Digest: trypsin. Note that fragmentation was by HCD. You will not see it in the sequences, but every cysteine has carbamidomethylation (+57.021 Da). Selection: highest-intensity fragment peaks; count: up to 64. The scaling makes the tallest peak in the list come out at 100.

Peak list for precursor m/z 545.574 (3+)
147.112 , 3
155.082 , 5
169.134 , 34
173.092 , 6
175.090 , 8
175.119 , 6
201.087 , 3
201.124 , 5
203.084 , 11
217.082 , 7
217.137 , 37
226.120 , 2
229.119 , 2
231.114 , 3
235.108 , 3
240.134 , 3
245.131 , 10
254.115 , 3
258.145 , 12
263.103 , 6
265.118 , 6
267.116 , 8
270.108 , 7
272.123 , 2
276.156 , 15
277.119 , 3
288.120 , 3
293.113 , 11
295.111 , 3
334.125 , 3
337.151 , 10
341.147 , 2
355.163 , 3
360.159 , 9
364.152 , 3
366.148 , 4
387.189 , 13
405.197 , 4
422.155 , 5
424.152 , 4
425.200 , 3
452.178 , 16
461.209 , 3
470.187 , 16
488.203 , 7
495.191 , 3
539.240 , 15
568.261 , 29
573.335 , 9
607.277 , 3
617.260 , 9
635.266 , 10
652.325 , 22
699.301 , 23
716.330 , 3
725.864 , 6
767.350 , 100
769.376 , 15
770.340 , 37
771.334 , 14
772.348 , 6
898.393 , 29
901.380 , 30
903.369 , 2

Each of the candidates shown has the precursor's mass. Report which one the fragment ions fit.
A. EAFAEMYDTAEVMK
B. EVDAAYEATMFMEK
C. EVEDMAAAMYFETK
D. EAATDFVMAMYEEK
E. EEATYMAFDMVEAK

Best fit: D
Count of matched b and y ions: 2 for A, 3 for B, 2 for C, 11 for D and 1 for E.

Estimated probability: 0.99
Labelled peaks: y1 = 147.112; a2 = 173.092; b2 = 201.087; b3-H2O = 254.115; y2-H2O = 258.145; int(ATD-H2O) = 270.108; b3 = 272.123; y2 = 276.156; int(ATD) = 288.120; int(MAM) = 334.125; y5-H2O++ = 341.147; b4-H2O = 355.163; int(TDF) = 364.152; int(AMY) = 366.148; y3-H2O = 387.189; y3 = 405.197; int(YEE) = 422.155; int(MYE) = 424.152; b5-H2O = 470.187; b5 = 488.203; int(AMYE) = 495.191; y4 = 568.261; b6-H2O = 617.260; b6 = 635.266; y5 = 699.301; b7-H2O = 716.330; y6 = 770.340; y7 = 901.380